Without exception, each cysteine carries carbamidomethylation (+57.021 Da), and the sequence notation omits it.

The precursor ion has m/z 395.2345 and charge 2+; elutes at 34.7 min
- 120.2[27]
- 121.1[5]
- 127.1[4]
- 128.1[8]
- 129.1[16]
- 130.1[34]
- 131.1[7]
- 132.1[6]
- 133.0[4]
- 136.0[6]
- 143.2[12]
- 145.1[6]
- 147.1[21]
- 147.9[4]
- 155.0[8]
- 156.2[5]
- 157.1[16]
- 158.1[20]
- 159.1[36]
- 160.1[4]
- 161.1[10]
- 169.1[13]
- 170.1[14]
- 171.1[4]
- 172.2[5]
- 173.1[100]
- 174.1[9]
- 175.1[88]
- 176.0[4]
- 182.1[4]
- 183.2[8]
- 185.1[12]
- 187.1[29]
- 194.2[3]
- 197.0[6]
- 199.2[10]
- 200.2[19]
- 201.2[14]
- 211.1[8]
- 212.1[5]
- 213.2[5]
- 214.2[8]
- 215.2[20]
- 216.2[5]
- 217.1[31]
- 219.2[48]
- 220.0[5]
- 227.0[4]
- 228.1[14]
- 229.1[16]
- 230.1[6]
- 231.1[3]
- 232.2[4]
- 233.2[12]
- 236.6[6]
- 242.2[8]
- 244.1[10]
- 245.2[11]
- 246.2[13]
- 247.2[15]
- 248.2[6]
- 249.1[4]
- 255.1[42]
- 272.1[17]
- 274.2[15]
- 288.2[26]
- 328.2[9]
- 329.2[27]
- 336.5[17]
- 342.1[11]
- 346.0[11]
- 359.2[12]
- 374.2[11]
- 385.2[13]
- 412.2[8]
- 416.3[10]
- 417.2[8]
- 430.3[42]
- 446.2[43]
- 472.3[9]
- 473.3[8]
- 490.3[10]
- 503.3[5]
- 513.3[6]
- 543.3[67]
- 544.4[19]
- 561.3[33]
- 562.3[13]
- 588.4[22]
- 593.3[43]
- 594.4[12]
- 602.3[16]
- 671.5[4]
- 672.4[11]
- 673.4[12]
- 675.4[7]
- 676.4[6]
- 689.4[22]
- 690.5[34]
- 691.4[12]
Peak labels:
175.1	y_1 +R
272.1	y_2 +P
359.2	y_3 +S
430.3	y_4 +A
543.3	y_5 +L
690.5	y_6 +F
247.2	b_2 +VF
158.1	y_1-NH3
412.2	y_4-H2O
672.4	y_6-H2O
673.4	y_6-NH3
229.1	b_2-H2O
219.2	a_2
342.1	y_3-NH3 or b_3-H2O
120.2	F immonium
544.4	y_5 13C
691.4	y_6 13C
Suggested sequence: VFLASPR, 0.95
Calculated mass: 788.4545 Da; Precursor error: -0.0 ppm; Explained intensity: 30%; Backbone bonds with an ion: 6 of 6; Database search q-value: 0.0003; Taxon: Mycolicibacterium smegmatis; Measured neutral mass: 788.454 Da

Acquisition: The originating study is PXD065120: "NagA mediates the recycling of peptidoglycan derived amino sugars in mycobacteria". Species: Mycolicibacterium smegmatis. Digest: trypsin. The peptides were measured on Orbitrap Fusion. Fragment masses are of low resolution, good to about 0.5 m/z.